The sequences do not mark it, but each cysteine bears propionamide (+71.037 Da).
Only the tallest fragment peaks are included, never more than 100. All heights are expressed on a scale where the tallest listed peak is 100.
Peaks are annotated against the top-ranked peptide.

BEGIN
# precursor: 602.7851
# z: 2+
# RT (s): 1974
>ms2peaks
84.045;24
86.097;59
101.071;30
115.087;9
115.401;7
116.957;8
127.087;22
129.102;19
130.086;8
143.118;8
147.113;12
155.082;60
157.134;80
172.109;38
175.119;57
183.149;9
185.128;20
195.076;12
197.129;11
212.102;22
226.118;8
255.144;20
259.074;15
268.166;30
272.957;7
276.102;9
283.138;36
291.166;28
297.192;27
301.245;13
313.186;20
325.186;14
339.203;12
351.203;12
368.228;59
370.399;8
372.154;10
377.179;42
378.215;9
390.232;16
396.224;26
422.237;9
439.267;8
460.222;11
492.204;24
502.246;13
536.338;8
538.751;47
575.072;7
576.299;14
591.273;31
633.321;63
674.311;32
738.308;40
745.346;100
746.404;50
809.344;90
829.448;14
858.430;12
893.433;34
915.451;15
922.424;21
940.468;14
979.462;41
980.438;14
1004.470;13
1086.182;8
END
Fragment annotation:
y1 +R 175.119
y3 +SD 377.179
y4 +D 492.204
y5 +V 591.273
y6 +M[+15.9949] 738.308
y7 +A 809.344
y8 +L 922.424
y10(2+) +PG 538.751
b3 +AGP 226.118
b4 +G 283.138
b5 +L 396.224
y6-CH4SO 674.311
y7-CH4SO 745.346
y8-CH4SO 858.430
y9-CH4SO 915.451
b5-H2O 378.215
a2 101.071
a4 255.144
a5 368.228
internal GPG 212.102
internal PGL 268.166
internal GPGL 325.186
internal PGLA 339.203
immonium L/I 86.097
Proposed peptide: AGPGLAM[+15.9949]VDSDR (prob. 99%)
Calculated mass: 1203.5554 Da; Precursor mass error: +0.2 ppm; Share of listed intensity explained: 50%; Bonds covered: 9 of 11; From protein: Isocitrate dehydrogenase (NADP(+)) (PANT1444_LOCUS1262, A0A7S0H6H7); Residues: 350-361

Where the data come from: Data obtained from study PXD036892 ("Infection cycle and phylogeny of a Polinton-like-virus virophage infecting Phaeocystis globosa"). Proteins were proteolysed with trypsin. Fragmentation mode: HCD.